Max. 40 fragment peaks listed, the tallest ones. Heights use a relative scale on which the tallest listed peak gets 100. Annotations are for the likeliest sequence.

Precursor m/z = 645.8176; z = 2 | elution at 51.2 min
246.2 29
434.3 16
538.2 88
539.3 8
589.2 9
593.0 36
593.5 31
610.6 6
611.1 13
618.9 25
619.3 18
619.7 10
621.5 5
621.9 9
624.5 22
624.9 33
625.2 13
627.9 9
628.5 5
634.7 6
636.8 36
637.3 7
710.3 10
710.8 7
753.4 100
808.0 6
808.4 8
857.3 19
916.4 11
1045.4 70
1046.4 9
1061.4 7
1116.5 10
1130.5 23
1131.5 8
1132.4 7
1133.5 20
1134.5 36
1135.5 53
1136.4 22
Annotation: 246.2 is y2, 434.3 is b1, 538.2 is y4, 539.3 is y4 isotope, 636.8 is precursor-H2O²⁺, 710.3 is y6, 753.4 is b4, 857.3 is y7, 916.4 is b5, 1045.4 is b6, 1046.4 is b6 isotope, 1116.5 is b7
Leading candidate: [TMTpro]-EFGDYEAR - 0.99
Formula: C51[13C]7H84N12[15N]2O19
Cleavages seen: 6 of 7
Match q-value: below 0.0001
Stretches of unproven order: G3-D4

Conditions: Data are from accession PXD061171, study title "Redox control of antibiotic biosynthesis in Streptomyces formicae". Source species: Streptomyces formicae. Experimental condition: material: whole-cell biomass; medium: SFM agar; time: 5 days growth. Digestion: trypsin. MS/MS on Orbitrap Eclipse, fragmentation by CID. Expect fragment mass errors of up to 0.5 m/z.